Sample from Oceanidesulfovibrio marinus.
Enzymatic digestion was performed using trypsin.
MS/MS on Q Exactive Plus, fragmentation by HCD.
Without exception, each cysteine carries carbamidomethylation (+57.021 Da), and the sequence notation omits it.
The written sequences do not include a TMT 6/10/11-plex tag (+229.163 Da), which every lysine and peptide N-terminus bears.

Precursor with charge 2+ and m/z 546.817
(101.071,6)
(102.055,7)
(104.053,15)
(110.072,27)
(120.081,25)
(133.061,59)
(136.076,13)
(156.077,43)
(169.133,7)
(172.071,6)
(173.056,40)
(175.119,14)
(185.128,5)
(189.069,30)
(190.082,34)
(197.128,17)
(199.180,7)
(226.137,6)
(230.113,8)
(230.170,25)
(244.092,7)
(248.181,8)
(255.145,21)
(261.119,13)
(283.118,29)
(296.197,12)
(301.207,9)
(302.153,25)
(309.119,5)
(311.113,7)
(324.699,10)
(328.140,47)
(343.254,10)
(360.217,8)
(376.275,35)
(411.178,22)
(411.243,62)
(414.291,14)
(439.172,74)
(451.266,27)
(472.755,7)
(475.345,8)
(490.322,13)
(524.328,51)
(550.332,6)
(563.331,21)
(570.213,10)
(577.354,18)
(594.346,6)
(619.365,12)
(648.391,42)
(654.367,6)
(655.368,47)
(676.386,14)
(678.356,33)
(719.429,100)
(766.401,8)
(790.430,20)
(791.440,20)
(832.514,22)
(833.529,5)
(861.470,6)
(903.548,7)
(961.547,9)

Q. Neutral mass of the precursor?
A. That works out to 1091.619 Da: (m/z − 1.00728) × 2.

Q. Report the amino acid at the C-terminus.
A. Asparagine (N).

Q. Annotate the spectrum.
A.
133.061 → y1
136.076 → Y immonium
172.071 → y2-H2O
173.056 → y2-NH3
190.082 → y2
230.170 → cleaved tag
244.092 → y3-NH3
261.119 → y3
301.207 → b1
414.291 → b2
577.354 → b3
648.391 → b4
719.429 → b5
832.514 → b6
903.548 → b7

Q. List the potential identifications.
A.
* AIYAALAGN (prob. 99%)

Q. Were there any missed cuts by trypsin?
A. Count: 0.

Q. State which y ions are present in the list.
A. y1, y2 and y3.

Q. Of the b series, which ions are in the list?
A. b1, b2, b3, b4, b5, b6 and b7.